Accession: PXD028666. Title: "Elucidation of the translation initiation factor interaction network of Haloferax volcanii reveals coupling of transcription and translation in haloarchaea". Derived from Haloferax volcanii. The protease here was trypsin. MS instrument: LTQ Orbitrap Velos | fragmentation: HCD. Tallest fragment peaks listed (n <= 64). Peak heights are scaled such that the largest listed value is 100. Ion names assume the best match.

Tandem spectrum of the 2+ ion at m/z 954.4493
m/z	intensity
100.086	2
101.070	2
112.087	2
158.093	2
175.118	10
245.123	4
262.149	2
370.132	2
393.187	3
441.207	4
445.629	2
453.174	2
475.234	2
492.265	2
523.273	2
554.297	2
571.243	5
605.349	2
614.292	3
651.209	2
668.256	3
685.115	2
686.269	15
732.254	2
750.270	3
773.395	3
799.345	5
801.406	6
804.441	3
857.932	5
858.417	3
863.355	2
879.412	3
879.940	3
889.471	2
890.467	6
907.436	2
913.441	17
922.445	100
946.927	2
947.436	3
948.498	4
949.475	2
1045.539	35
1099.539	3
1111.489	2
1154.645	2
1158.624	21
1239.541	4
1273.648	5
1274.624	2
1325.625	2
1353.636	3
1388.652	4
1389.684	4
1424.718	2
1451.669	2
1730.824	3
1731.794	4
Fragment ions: y1+ +R (175.118); y2+ +S (262.149); y3+ +M (393.187); y4+ +V (492.265); y5+ +I (605.349); y7+ +AQ (804.441); y9+ +GS (948.498); y10+ +P (1045.539); y10++ (523.273); y11+ +L (1158.624); y12+ +D (1273.648); b6+ (750.270); b7+ +L (863.355); y1-NH3+ (158.093); y2-NH3+ (245.123); y4-NH3+ (475.234); b5-CH4SO+ (571.243); b6-CH4SO+ (686.269); b6-H2O+ (732.254); b11-CH4SO+ (1111.489); precursor-CH4SO++ (922.445); int(PGSAQ) (441.207); immonium Q (101.070); immonium R-NH3 (112.087)
Proposed sequence: ESM(+15.99)RDDLPGSAQIVMSR - very strong, 99%
Modified residues: oxidation on M3
Monoisotopic mass: 1906.8877 Da
Bonds covered: 10 of 16
Residues the ladder does not order: E1-D5, G9-S10, A11-Q12